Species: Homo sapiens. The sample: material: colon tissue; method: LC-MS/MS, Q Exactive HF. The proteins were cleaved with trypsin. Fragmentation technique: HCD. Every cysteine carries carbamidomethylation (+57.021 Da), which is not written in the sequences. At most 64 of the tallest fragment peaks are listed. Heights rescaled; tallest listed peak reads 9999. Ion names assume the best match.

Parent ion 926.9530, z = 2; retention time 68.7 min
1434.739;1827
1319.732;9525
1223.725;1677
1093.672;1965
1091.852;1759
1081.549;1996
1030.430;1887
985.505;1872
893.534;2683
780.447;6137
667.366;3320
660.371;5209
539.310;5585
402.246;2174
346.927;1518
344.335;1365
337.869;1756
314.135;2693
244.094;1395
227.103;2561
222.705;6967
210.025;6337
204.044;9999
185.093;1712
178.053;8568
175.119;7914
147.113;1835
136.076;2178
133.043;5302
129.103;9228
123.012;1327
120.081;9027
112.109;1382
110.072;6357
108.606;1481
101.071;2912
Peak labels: 101.071 -> immonium Q, 110.072 -> immonium H, 133.043 -> immonium C(cam), 175.119 -> y1, 204.044 -> b1, 227.103 -> internal PE, 244.094 -> internal QD, 314.135 -> internal PES, 402.246 -> y3, 539.310 -> y4, 660.371 -> y11 2+, 667.366 -> y5, 780.447 -> y6, 893.534 -> y7, 1319.732 -> y11
Candidates:
* [+43.0058]-CSQDPESLLLQHNLR 99%
Modified residues: carbamylation on the N-terminus; Chemical formula: C76H125N25O27S; Backbone bonds with an ion: 8 of 14; Protein's organism: Homo sapiens